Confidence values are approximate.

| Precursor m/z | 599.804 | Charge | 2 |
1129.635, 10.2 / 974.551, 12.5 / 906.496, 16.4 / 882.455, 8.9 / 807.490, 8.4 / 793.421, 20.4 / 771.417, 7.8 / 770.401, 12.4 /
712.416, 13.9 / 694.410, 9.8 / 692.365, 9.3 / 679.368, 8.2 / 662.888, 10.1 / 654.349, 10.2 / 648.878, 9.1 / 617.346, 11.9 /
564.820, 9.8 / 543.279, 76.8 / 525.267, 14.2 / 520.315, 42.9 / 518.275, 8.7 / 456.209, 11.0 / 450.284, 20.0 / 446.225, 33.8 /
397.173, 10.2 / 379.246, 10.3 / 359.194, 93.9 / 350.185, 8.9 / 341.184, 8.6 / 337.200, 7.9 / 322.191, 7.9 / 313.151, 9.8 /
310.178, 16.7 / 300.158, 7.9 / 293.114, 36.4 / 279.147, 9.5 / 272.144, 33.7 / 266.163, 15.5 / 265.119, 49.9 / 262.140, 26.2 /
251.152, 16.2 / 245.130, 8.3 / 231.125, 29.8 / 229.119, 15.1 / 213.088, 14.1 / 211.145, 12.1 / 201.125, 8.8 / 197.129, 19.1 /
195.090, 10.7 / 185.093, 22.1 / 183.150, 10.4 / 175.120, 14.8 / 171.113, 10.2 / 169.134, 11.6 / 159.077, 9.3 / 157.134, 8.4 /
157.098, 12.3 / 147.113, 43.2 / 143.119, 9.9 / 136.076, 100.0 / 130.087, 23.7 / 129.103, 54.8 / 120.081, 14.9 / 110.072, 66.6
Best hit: YEITGDPLYK, probability 0.75; or YEITGDPIYK, probability 0.20
Leucine and isoleucine cannot be told apart here.
Fragment matches, taking the likeliest candidate: 136.076: Y immonium, 129.103: y1-H2O, 265.119: a2, 147.113: y1, 520.315: y4, 293.114: b2, 130.087: y1-NH3, 793.421: y7, 310.178: y2, 906.496: y8, 692.365: y6, 518.275: y9++

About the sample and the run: Enzyme: trypsin. The technique used to fragment the peptides was HCD.